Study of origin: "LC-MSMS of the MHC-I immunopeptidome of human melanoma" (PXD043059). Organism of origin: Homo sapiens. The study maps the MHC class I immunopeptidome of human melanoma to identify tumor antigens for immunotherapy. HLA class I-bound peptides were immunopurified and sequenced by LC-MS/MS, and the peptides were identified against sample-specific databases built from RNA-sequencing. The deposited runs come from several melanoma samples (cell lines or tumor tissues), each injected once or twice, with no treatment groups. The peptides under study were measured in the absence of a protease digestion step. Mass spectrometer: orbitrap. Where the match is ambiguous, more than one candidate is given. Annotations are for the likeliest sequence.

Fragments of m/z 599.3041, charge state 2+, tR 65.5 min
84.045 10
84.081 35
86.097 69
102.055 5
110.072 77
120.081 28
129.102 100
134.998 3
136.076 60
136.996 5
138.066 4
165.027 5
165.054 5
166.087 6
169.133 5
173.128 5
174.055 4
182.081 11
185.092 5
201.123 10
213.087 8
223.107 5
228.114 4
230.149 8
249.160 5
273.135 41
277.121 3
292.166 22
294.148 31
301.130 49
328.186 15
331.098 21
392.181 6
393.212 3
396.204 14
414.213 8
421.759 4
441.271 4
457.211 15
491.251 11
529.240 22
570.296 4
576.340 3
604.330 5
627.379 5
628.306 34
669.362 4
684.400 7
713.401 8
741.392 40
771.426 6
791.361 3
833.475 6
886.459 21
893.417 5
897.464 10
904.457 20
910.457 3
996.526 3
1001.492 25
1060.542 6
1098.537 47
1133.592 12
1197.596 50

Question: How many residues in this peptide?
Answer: Number of residues: 9.

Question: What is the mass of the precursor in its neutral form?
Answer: Using (m/z − 1.00728) × 2, the mass is 1196.594 Da.

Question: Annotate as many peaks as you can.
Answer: immonium K-NH3 (84.081), immonium L/I (86.097), y1-CH4SO (102.055), immonium H (110.072), immonium Y (136.076), y2-CH4SO (230.149), a2 (273.135), y2-NH3 (277.121), internal-YK (292.166), y2 (294.148), b2 (301.130), internal-LDV (328.186), internal-YLD (392.181), y3-CH4SO (393.212), b3-H2O (396.204), b3 (414.213), internal-LDVL (441.271), y3 (457.211), internal-YLDV (491.251), b4 (529.240), y4 (570.296), b5 (628.306), y5 (669.362), a6 (713.401), b6 (741.392), y7-CH4SO (833.475), b7 (904.457), y8 (1060.542), prec (1197.596)

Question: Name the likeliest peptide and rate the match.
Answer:
#1 HYLDVLYKM(+15.99) (99%)

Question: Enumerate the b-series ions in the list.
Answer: b2, b3, b4, b5, b6 and b7.

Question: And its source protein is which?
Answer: PMS1 protein homolog 1 (PMS1, P54277), residues 787 to 795.

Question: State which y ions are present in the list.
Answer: y2, y3, y4, y5 and y8.

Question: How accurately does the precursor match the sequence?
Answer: Since the calculated m/z is 599.3023, the error works out to +3.1 ppm.